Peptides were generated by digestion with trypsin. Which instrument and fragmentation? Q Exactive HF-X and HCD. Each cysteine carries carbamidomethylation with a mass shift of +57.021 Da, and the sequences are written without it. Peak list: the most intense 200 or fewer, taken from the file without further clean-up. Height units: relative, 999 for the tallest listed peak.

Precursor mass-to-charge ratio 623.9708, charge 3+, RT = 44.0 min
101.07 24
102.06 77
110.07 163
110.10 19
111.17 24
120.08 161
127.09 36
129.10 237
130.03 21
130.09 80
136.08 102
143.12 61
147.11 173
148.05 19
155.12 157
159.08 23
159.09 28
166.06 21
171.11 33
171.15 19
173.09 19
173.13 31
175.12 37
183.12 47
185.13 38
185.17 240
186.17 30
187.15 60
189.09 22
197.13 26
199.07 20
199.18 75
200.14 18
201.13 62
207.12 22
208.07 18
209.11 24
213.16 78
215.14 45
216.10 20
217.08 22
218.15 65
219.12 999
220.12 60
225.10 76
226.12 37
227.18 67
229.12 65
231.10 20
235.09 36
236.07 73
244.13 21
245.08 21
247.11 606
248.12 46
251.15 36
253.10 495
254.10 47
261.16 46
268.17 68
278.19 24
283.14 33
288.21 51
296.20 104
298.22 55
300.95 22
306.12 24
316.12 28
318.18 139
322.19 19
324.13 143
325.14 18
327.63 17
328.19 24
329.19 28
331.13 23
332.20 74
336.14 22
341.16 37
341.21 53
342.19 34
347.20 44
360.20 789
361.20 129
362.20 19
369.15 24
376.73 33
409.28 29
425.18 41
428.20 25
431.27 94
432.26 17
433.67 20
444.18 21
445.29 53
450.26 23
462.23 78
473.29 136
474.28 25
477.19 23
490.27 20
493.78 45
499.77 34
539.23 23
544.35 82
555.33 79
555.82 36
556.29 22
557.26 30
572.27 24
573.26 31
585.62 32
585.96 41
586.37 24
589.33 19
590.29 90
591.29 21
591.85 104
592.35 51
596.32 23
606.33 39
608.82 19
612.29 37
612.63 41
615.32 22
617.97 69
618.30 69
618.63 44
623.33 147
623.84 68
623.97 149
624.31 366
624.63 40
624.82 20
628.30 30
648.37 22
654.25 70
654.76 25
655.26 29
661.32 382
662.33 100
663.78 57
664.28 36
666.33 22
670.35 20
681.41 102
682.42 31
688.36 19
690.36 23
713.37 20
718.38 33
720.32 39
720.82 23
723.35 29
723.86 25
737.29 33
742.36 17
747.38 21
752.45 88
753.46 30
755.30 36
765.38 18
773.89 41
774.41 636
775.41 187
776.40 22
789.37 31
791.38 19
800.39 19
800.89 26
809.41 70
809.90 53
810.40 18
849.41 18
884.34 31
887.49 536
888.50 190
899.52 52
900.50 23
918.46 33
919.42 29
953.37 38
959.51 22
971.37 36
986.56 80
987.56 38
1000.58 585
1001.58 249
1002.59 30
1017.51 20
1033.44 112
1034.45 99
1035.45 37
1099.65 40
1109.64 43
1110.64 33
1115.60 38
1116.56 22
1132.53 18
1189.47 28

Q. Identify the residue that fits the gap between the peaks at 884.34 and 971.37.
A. The gap comes to 87.03. The residue that fits is serine (S), residue mass 87.03.

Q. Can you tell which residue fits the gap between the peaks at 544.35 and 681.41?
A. Difference 137.06, in line with histidine (H) (residue mass 137.06).

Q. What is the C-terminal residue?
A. K = lysine.

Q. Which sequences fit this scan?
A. DHATNDTESFAHLIGNK
Confidence: near certain

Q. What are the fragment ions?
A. Imm-E (102.06), Imm-H (110.07), Imm-F (120.08), y(1)-H2O (129.10), y(1)-NH3 (130.09), y(1) (147.11), a(2) (225.10), b(2)-H2O (235.09), y(2)-NH3 (244.13), b(2) (253.10), b(2) M+1 (254.10), y(2) (261.16), b(3)-H2O (306.12), y(3) (318.18), internal-AHL (322.19), b(3) (324.13), b(3) M+1 (325.14), b(6)++ (327.63), internal-TND (331.13), y(6)++ (341.21), b(7)-H2O++ (369.15), y(7)++ (376.73), b(4) (425.18), y(4) (431.27), b(8)-H2O++ (433.67), y(8)++ (450.26), b(9)-H2O++ (477.19), y(9)++ (493.78), b(5) (539.23), y(5) (544.35), y(16)+++ (585.62), y(16)+++ M+1 (585.96), y(11)++ (608.82), precursor-H2O+++ (617.97), precursor-H2O+++ M+1 (618.30), precursor-H2O+++ M+2 (618.63), precursor+++ (623.97), b(6) (654.25), b(12)-H2O++ (654.76), b(12)-H2O++ M+1 (655.26), b(12)++ (663.78), y(12)++ (666.33), y(6) (681.41), y(6) M+1 (682.42), b(13)++ (720.32), b(13)++ M+1 (720.82), y(13)++ (723.35), y(13)++ M+1 (723.86), b(7)-H2O (737.29), y(7) (752.45), y(7) M+1 (753.46), b(7) (755.30), y(14)-NH3++ (765.38), y(14)++ (773.89), y(15)-H2O++ (800.39), y(15)-NH3++ (800.89), y(15)++ (809.41), b(8) (884.34), y(8) (899.52), b(9)-H2O (953.37), b(9) (971.37), y(9) (986.56), y(9) M+1 (987.56), y(10) (1115.60), b(11) (1189.47)
Looks chimeric with: M[Oxidation]VLILAQDEAK [z=2] - y(2) (218.15), b(2) (247.11), y(3) (347.20), b(3) (360.20), y(4) (462.23), b(4) (473.29), b(5) (586.37), y(5) (590.29), y(6) (661.32), y(7) (774.41), y(8) (887.49), b(8) (900.50), y(9) (1000.58), y(10) (1099.65)